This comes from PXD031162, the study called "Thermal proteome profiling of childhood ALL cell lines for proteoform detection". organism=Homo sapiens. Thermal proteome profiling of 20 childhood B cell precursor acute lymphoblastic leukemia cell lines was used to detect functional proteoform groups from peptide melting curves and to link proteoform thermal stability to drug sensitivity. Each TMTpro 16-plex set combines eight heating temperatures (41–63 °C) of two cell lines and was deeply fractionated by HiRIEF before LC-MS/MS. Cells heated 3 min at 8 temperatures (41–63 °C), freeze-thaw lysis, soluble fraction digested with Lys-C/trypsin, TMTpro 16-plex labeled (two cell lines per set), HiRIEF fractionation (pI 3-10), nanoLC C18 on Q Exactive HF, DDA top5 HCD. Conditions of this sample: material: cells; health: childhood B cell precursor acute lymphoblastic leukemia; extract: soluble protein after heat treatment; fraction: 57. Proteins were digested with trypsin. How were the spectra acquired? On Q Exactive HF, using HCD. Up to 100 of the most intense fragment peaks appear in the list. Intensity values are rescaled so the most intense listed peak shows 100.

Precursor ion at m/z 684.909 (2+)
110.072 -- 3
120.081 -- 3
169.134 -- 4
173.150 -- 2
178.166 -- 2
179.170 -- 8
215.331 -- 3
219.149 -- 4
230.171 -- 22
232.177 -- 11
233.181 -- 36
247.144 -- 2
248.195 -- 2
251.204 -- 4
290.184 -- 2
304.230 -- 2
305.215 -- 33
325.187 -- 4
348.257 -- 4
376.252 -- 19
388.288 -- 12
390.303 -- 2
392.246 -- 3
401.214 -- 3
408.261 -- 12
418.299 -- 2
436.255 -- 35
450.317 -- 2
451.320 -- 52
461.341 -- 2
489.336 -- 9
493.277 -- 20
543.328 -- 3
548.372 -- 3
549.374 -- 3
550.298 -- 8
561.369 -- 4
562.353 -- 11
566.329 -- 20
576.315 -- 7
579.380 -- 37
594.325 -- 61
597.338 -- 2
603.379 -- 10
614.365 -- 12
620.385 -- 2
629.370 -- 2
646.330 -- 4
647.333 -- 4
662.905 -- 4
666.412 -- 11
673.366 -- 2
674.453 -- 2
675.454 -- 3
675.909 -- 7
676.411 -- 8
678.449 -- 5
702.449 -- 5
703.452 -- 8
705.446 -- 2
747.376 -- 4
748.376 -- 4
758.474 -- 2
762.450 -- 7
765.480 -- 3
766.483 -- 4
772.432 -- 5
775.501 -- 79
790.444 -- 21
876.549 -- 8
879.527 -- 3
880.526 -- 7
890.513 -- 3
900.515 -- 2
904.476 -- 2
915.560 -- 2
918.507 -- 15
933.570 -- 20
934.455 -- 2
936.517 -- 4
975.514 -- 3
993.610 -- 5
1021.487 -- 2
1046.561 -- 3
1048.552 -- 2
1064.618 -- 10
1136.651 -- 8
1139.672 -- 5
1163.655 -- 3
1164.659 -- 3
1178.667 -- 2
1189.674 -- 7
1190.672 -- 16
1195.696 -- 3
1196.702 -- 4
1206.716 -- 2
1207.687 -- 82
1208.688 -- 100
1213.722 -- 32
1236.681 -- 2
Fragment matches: y1 (451.320) | y2 (579.380) | y3 (678.449) | y4 (775.501) | y5 (876.549) | y6 (933.570) | b1 (436.255) | b2 (493.277) | b3 (594.325) | b5 (790.444) | b6 (918.507) | y2-H2O (561.369) | y2-NH3 (562.353) | y4-NH3 (758.474) | y6-H2O (915.560) | b3-H2O (576.315) | b4-H2O (673.366) | b5-H2O (772.432) | a1 (408.261) | a3 (566.329) | a5 (762.450) | a6 (890.513) | precursor-H2O^2+ (675.909) | int PVQ (325.187) | whole tag (305.215) | precursor-H2O^2+ isotope (676.411)
What it could be: {"(+304.21)-MGTPVQK(+304.21)": "90%"}
Modifications: a TMTpro tag on the N-terminus and a TMTpro tag on K7; Precursor neutral mass: 1367.803 Da; Residues whose order the peaks leave open: none